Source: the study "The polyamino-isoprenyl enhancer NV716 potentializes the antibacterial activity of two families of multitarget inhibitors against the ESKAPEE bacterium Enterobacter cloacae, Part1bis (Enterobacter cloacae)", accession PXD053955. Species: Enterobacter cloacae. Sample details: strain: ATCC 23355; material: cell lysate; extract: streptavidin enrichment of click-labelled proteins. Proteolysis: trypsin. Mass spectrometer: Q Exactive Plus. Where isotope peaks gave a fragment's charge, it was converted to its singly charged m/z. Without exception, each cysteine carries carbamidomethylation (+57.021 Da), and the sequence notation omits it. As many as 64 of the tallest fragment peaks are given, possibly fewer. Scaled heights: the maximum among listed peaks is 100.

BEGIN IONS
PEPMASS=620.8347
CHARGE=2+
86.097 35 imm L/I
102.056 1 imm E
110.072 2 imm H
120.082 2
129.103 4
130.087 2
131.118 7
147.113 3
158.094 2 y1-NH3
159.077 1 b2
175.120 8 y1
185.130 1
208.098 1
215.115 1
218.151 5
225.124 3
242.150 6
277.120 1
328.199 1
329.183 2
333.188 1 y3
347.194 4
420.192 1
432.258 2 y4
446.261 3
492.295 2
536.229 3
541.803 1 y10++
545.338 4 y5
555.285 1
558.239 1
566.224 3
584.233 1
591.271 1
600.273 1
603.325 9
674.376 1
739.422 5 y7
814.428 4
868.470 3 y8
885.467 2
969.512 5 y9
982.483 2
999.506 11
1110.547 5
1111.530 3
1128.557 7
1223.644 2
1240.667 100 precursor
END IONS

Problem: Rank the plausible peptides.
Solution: GTLTEGHLVSAR [0.98]

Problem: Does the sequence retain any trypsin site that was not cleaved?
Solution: No missed sites.